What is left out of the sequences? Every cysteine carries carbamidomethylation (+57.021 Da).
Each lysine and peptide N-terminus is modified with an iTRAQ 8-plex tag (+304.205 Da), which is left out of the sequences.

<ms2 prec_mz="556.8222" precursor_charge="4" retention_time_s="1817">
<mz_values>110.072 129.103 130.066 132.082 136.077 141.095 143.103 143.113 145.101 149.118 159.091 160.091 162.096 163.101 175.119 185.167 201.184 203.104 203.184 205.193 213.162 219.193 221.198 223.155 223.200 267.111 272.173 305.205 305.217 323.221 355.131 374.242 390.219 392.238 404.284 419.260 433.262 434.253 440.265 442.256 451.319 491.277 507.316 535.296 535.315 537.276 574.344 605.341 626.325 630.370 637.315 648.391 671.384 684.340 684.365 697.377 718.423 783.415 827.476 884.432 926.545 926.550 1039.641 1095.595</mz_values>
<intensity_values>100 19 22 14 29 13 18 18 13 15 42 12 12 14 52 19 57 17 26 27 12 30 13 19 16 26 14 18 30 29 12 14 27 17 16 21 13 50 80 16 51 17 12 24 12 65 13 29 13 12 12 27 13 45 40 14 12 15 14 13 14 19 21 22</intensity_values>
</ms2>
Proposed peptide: ETLLSAEHIVIATGGRPR, 0.90
Error: -2.0 ppm; Explained intensity: 24%; Bond coverage: 8 of 17; Source protein: thioredoxin-disulfide reductase (NADPH) (TXNRD2, A0ABI7ZIH2); Position in protein: 178-195; Species: Felis catus; Precursor neutral mass: 2223.260 Da
Fragment ions: {"175.119": "y1", "272.173": "y2", "827.476": "y8", "926.550": "y9", "1039.641": "y10", "434.253": "b1", "535.296": "b2", "648.391": "b3", "626.325": "y6-17", "697.377": "y7-17", "630.370": "b3-18", "507.316": "a2", "110.072": "immonium H"}

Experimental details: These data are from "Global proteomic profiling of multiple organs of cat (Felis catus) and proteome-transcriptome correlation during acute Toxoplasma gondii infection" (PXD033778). Derived from Felis catus. Sample conditions: time: 7 days post-infection. The digesting enzyme was trypsin. Acquisition instrument: TripleTOF 5600.